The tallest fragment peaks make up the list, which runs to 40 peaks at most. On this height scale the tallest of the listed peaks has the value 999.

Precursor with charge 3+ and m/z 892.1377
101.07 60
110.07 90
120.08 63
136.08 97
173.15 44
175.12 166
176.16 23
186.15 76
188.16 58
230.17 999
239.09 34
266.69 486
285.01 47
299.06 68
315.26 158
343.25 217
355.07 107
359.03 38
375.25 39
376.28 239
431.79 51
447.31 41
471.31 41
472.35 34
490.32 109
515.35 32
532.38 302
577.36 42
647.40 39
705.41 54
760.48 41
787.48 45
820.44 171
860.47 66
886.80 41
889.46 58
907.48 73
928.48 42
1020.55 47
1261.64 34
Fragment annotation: y1 +R (175.12) | y2 +K(+229.16) (532.38) | y2 2+ (266.69) | y3 +D (647.40) | y4 +I (760.48) | b1 +(+229.16)-I (343.25) | b2 +F (490.32) | b3 +S (577.36) | b4 +Q (705.41) | b5 +D (820.44) | b6 +S (907.48) | b7 +L (1020.55) | y2-NH3 (515.35) | b6-H2O (889.46) | a1 (315.26) | immonium Q (101.07) | immonium F (120.08) | immonium Y (136.08) | cleaved tag (230.17)
Candidates:
1. (+229.16)-IFSQDSLC(+57.02)SQENYIIDK(+229.16)R (0.99)
Modifications: a TMT 6/10/11-plex tag on the N-terminus, carbamidomethylation on C8 and a TMT 6/10/11-plex tag on K17 | Mass error: +2.8 ppm | Matched intensity: 72% | Bonds covered: 11 of 17 | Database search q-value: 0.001 | Protein's organism: Mus musculus | Order not fixed by the main ion series: C8-I14

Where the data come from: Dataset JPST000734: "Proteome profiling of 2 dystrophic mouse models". The sample is from Mus musculus. Sample details: strain: C57BL/6 background; material: tibialis anterior muscle; health: mixed: healthy and Duchenne muscular dystrophy models; time: 16 weeks of age; multiplexed genotypes: wild type, mdx, mdx52 (3 mice each); fraction: IEF fraction 49. Proteins were cut into peptides with trypsin. Which instrument and fragmentation? Q Exactive and HCD.